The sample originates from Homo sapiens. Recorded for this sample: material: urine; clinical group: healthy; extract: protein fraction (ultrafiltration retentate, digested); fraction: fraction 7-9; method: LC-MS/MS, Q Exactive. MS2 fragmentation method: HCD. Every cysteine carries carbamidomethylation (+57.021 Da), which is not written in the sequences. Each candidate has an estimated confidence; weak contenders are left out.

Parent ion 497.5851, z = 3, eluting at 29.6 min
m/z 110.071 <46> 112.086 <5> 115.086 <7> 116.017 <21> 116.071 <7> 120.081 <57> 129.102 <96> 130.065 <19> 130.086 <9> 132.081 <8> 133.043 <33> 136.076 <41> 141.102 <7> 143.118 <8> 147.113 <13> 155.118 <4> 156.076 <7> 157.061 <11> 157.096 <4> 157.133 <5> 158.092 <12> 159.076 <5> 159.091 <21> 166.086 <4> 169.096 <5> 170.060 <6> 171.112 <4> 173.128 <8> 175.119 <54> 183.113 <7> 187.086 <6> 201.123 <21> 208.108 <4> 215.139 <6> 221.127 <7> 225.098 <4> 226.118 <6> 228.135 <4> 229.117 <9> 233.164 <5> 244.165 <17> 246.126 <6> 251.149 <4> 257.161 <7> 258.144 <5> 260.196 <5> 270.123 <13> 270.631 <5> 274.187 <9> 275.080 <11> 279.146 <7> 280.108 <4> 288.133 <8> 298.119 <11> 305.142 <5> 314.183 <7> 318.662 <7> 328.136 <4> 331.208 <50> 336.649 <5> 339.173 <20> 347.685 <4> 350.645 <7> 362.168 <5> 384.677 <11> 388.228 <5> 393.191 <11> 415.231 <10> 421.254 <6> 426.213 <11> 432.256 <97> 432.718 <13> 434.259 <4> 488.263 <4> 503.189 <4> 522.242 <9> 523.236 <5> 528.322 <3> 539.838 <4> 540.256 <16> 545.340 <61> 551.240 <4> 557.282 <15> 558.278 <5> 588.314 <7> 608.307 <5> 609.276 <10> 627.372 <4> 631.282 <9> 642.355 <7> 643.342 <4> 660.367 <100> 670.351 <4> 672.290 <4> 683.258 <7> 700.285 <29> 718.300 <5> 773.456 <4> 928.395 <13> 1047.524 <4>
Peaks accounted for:
| m/z | ion |
|---|---|
| 175.119 | y1 +R |
| 274.187 | y2 +V |
| 331.208 | y3 +G |
| 432.256 | y4 +T |
| 545.340 | y5 +I |
| 660.367 | y6 +D |
| 773.456 | y7 +I |
| 1047.524 | y9 +NC |
| 588.314 | y10++ +K |
| 718.300 | b5 |
| 158.092 | y1-NH3 |
| 257.161 | y2-NH3 |
| 314.183 | y3-NH3 |
| 415.231 | y4-NH3 |
| 642.355 | y6-H2O |
| 643.342 | y6-NH3 |
| 298.119 | b2-H2O |
| 426.213 | b3-H2O |
| 540.256 | b4-H2O |
| 270.631 | b4-H2O++ |
| 700.285 | b5-H2O |
| 350.645 | b5-H2O++ |
| 928.395 | b7-H2O |
| 288.133 | a2 |
| 129.102 | int GV-CO |
| 157.096 | int GV |
| 159.076 | int TG |
| 201.123 | int ID-CO |
| 215.139 | int IT |
| 229.117 | int ID |
| 258.144 | int TGV |
| 275.080 | int NC |
| 503.189 | int NCID |
| 112.086 | imm. R-NH3 |
| 133.043 | imm. C(cam) |
| 159.091 | imm. W |
ID: EWKNCIDITGVR
Estimated confidence: 0.99
Calculated mass: 1489.7347 Da
Mass error: -0.9 ppm
Intensity explained: 56%
Backbone bonds with an ion: 9 of 11
Protein's organism: Homo sapiens
Precursor neutral mass: 1489.733 Da
Residues the ladder does not order: E1-W2, N4-C5